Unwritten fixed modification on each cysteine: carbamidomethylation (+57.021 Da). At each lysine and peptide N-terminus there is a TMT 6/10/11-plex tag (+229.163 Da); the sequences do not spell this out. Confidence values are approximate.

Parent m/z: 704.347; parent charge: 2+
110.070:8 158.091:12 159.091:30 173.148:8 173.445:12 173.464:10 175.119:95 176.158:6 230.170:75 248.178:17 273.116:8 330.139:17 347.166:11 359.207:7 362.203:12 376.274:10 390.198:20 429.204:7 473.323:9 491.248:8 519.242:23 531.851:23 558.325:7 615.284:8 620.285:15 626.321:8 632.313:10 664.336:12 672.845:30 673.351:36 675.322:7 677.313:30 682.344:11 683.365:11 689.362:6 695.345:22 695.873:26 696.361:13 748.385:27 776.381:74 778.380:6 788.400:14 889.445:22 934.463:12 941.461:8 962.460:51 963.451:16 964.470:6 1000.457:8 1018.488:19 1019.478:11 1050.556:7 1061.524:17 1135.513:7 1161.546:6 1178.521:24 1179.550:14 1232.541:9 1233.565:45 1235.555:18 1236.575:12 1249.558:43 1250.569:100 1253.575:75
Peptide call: CETGVWVGDR [99%]
PTMs: only the fixed ones
Bond coverage: 8 of 9
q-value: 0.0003
Species: Arabidopsis thaliana
Measured neutral mass: 1406.679 Da
Assignments: 175.119 [y1 +R], 347.166 [y3 +GD], 632.313 [y5 +WV], 788.400 [y7 +GV], 889.445 [y8 +T], 1018.488 [y9 +E], 390.198 [b1 +C], 519.242 [b2 +E], 620.285 [b3 +T], 677.313 [b4 +G], 776.381 [b5 +V], 962.460 [b6 +W], 1061.524 [b7 +V], 1233.565 [b9 +GD], 158.091 [y1-NH3], 273.116 [y2-NH3], 330.139 [y3-NH3], 429.204 [y4-NH3], 615.284 [y5-NH3], 362.203 [a1], 491.248 [a2], 748.385 [a5], 934.463 [a6], 695.345 [p-H2O 2+], 159.091 [imm W], 230.170 [tag ion]

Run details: Species: Arabidopsis thaliana. The digesting enzyme was trypsin. The mass spectrometer used was Q Exactive, with HCD as the fragmentation method.